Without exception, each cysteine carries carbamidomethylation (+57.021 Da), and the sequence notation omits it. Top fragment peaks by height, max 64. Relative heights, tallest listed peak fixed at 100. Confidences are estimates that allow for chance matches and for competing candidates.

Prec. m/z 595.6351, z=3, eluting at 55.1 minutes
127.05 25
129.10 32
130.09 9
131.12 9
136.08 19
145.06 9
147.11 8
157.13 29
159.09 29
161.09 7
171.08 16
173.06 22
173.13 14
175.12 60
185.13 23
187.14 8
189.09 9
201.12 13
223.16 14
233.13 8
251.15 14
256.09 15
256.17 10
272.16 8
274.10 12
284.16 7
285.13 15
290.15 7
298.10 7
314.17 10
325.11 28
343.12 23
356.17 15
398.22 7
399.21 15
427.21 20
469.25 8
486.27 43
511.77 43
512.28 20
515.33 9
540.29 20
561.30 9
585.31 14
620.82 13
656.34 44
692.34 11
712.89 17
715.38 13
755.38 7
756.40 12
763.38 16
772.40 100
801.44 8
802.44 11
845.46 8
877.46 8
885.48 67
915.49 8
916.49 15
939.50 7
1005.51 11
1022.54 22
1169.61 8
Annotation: 145.06 a(2), 161.09 internal-TS-CO, 171.08 internal-TS-H2O, 173.06 b(2), 173.13 internal-SI-CO, 175.12 y(1), 189.09 internal-TS, 201.12 internal-SI, 223.16 internal-HL-CO, 251.15 internal-HL, 256.09 b(3)-H2O, 256.17 internal-IAA, 272.16 internal-SIA, 285.13 internal-FH, 290.15 y(2), 343.12 b(4)-H2O, 356.17 internal-AFH, 398.22 internal-FHL, 427.21 internal-AAFH, 486.27 y(4), 511.77 y(9) 2+, 585.31 y(10) 2+, 620.82 y(11) 2+, 656.34 y(12) 2+, 712.89 y(13) 2+, 715.38 y(6), 756.40 y(14) 2+, 772.40 y(7), 885.48 y(8), 1005.51 y(9)-NH3, 1022.54 y(9), 1169.61 y(10)
Candidate peptides:
#1 GDTSIAAFHLGTQPVDR | 0.99
Mods: none | Molecular formula: C77H121N23O26 | Calculated monoisotopic mass: 1783.8853 Da | Mass error: -1.0 ppm | Backbone bonds with an ion: 13 of 16 | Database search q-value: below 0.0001 | Species: Myxococcus xanthus
Further peaks fit a co-eluting peptide: AIELAMSAVER [z=2] - 185.13 b(2), 314.17 b(3), 561.30 y(5), 692.34 y(6), 763.38 y(7)

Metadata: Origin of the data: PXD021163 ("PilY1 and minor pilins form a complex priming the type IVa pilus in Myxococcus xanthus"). The sample was obtained from Myxococcus xanthus DK 1622. Conditions of this sample: strain: DK1622 derivative. For digestion, trypsin was used. The mass spectrometer was Q Exactive.